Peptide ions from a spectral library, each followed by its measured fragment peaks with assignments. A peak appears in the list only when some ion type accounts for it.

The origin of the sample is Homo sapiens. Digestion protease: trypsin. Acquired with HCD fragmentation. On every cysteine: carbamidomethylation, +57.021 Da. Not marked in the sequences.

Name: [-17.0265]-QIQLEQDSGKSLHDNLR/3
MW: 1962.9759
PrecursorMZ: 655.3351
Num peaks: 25
175.119 125 y1
197.129 333 a2
225.124 175 b2
242.150 80 internal-IQ
325.190 58 a3
327.671 86 y5++
353.183 999 b3
402.247 137 y3
466.268 88 b4
517.273 159 y4
520.287 38 y9++
563.804 238 y10++
621.317 204 y11++
649.663 75 prec-NH3+++
676.339 175 y12-H2O++
676.835 395 y12-NH3++
685.346 305 y12++
740.861 263 y13-H2O++
749.867 538 y13++
767.414 104 y6
806.410 423 y14++
854.447 242 y7
861.920 68 y15-NH3++
862.426 103 y15-NH3++ isotope
1126.604 64 y10
P(correct): 99%

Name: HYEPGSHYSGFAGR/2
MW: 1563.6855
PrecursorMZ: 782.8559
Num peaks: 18
110.072 200 immonium H
273.137 314 a2
301.132 474 b2
303.180 20 y3
412.165 618 b3-H2O
430.175 250 b3
568.272 249 y11++
594.306 46 y6
623.789 97 y12-H2O++
714.330 36 y13++
757.365 68 y7
773.849 102 prec-H2O++
894.417 55 y8
1038.479 35 y10
1135.537 999 y11
1246.584 69 y12-H2O
1264.585 398 y12
1427.639 93 y13
P(correct): 99%